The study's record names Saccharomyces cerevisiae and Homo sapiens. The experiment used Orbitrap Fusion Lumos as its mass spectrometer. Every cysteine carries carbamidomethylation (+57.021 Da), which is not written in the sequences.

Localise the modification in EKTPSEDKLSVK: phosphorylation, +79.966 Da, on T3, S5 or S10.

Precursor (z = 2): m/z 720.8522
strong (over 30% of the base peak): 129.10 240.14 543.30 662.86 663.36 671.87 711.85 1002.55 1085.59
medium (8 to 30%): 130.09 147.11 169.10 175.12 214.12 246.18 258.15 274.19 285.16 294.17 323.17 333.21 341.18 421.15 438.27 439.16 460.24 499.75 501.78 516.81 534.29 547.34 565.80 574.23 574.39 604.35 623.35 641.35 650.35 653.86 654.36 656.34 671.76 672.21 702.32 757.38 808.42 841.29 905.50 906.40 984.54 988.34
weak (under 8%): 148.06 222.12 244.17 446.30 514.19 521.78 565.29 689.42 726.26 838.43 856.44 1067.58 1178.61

It sits on T3: EKT[Phospho]PSEDKLSVK. Supporting ion data: b_3 at 439.16, y_8 at 905.50 and y_9 at 1002.55. Fit: T3, not S5. Ion(s) y_3 at 333.21, y_5 at 574.39 and y_9 at 1002.55: match for T3, no match for S10.

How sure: 99%
Fragment annotation: y_1-H2O at 129.10, y_1-NH3 at 130.09, y_1 at 147.11, b_2-H2O at 240.14, y_2 at 246.18, b_2 at 258.15, y_3 at 333.21, b_3-H3PO4 at 341.18, b_3-H2O at 421.15, b_3 at 439.16, y_4 at 446.30, y_9^2+ at 501.78, y_10-H3PO4^2+ at 543.30, y_5 at 574.39, y_11^2+ at 656.34, prec-H3PO4^2+ at 671.87, y_6 at 689.42, prec-H2O^2+ at 711.85, y_8 at 905.50, y_9-H2O at 984.54, y_9 at 1002.55, y_10-H3PO4 at 1085.59